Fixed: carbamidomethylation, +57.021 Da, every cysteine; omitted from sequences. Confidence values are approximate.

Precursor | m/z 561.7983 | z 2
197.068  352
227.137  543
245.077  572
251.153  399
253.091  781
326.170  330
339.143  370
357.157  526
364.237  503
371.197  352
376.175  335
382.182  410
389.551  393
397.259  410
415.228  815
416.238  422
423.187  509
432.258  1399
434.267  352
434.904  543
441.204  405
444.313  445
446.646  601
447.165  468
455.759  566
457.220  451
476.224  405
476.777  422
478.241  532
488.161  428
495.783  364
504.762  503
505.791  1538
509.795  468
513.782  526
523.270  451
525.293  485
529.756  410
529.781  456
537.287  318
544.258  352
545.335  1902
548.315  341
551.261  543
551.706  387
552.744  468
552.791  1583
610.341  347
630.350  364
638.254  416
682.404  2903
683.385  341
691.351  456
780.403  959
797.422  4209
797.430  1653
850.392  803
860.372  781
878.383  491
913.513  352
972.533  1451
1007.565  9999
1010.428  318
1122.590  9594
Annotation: y3 (432.258), y4 (545.335), y5 (682.404), y6 (797.430), y7^2+ (455.759), y8 (1007.565), b3 (326.170), b4 (441.204), b6 (691.351), y3-NH3 (415.228), y6-NH3 (780.403), b4-H2O (423.187), p-H2O^2+ (552.791), p (1122.590)
Potential peptides: {"DPIDHIKER": "99%"}
Mods: none
Molecular formula: C48H79N15O16
Monoisotopic mass: 1121.5829 Da
Cleavages seen: 6 of 8
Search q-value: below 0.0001
Source protein: Pyruvate dehydrogenase E1 component subunit alpha (pdhA, A0A0H3C8U6)
Position in protein: 285-293
Species: Caulobacter vibrioides
Measured neutral mass: 1121.582 Da
Stretches of unproven order: K7-R9

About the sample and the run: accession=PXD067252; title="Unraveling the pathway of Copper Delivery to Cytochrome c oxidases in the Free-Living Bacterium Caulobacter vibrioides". Species: Caulobacter vibrioides NA1000. The study examines how Caulobacter vibrioides delivers copper to its aa3-type and cbb3-type cytochrome c oxidases, including the roles of the FixI ATPase, the PccA chaperone, CtaG and the outer membrane receptor TccA. Label-free proteomics compared whole-cell proteomes of wild type and Cu-trafficking or oxidase mutants, and of cells grown aerobically or microaerobically in PYE medium. Experimental condition: strain: NA1000; material: whole cells. Peptides were produced with trypsin as the protease. MS instrument: timsTOF Pro.